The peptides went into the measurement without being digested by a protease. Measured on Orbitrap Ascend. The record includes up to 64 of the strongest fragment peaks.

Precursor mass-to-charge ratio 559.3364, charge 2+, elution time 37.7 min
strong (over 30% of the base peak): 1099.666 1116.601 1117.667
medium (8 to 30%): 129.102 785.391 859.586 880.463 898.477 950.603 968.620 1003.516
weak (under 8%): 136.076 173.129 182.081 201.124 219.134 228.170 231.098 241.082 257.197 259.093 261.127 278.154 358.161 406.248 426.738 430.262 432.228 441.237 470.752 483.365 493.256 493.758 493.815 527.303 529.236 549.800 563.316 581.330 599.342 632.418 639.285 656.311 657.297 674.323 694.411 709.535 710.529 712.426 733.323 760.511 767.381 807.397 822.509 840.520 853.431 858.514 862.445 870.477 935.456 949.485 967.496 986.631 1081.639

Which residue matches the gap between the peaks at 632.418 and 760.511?
Here the gap is 128.093, a match for lysine (K) with its residue mass of 128.095.

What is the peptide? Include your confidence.
EEVKLIKKM
ID confidence: firm

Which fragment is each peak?
231.098: a2
241.082: b2-H2O
259.093: b2
261.127: y2-NH3
278.154: y2
358.161: b3
406.248: y3
483.365: internal KLIK
581.330: b5-H2O
599.342: b5
632.418: y5
694.411: b6-H2O
712.426: b6
760.511: y6
822.509: b7-H2O
840.520: b7
859.586: y7
950.603: b8-H2O
968.620: b8
1117.667: parent
Further peaks fit a co-eluting peptide: EENRQKLSL/2 at m/z 558.80, with y2 219.134, b4 529.236, b5 657.297, b6 785.391, y7 858.514, b7 898.477